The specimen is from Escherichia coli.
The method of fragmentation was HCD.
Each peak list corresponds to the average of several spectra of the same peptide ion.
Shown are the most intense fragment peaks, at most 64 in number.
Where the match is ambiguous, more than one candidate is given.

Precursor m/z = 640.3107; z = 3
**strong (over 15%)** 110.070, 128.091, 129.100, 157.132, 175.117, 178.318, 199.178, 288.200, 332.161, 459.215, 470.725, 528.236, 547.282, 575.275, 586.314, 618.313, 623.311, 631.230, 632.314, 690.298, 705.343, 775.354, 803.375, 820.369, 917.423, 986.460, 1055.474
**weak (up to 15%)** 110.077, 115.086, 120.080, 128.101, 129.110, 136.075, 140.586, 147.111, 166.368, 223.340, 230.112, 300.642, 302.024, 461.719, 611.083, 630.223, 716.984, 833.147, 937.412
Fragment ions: 175.117 y1 +R; 288.200 y2 +I; 547.282 y5 +GSD; 618.313 y6 +A; 705.343 y7 +S; 820.369 y8 +N[Deamidated]; 917.423 y9 +P; 459.215 y9++; 332.161 b3 +AIM[Oxidation]; 775.354 b8; 157.132 a2; 129.110 Imm-R
Call: AIM[Oxidation]ASDLGLNPN[Deamidated]SAGSDIR
Est. probability: 0.99
PTMs: oxidation on M3 and deamidation on N12
Formula: C78H131N23O31S
Calculated monoisotopic mass: 1917.9102 Da
Share of listed intensity explained: 42%
Source protein: Ribosome-recycling factor (frr, P0A805)
Residues: 81-99
Organism: Escherichia coli